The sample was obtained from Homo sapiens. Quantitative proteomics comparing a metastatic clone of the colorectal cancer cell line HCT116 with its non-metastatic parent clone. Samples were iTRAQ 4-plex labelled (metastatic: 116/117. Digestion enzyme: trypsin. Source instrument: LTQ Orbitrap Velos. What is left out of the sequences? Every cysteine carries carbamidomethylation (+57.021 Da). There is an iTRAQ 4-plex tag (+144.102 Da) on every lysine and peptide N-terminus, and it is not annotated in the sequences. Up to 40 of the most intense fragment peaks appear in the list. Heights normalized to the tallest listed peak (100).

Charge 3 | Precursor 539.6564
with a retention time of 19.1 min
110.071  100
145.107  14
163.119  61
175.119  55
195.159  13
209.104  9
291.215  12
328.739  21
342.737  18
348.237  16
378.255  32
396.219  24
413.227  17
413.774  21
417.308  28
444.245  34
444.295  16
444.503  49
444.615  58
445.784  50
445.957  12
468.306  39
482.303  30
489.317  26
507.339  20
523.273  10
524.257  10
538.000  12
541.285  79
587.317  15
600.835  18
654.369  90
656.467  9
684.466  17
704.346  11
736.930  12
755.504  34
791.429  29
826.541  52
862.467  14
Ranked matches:
  KPGLAAHIQTHR (high, 99%)
Formula: C66[13C]6H121N23[15N]2O17
Theoretical neutral mass: 1615.9514 Da
Precursor mass error: -2.5 ppm
Matched intensity: 59%
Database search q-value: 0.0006
Protein: Mitogen-activated protein kinase kinase kinase kinase 5 (MAP4K5, Q9Y4K4)
Position in protein: 589-600
Organism: Homo sapiens
Measured neutral mass: 1615.947 Da
Ions assigned:
110.071  100 "Imm-H"
145.107  14 "unknown"
163.119  61 "unknown"
175.119  55 "y1"
195.159  13 "unknown"
209.104  9 "int(AH)"
291.215  12 "unknown"
328.739  21 "unknown"
342.737  18 "b4^2"
348.237  16 "unknown"
378.255  32 "b5^2"
396.219  24 "y6^2"
413.227  17 "y3"
413.774  21 "b6^2"
417.308  28 "b1"
444.245  34 "unknown"
444.295  16 "unknown"
444.503  49 "unknown"
444.615  58 "unknown"
445.784  50 "unknown"
445.957  12 "unknown"
468.306  39 "unknown"
482.303  30 "b7^2"
489.317  26 "unknown"
507.339  20 "unknown"
523.273  10 "y4-H2O"
524.257  10 "y4-NH3"
538.000  12 "unknown"
541.285  79 "y4"
587.317  15 "unknown"
600.835  18 "y11^2"
654.369  90 "y5"
656.467  9 "a4"
684.466  17 "b4"
704.346  11 "unknown"
736.930  12 "unknown"
755.504  34 "b5"
791.429  29 "y6"
826.541  52 "b6"
862.467  14 "y7"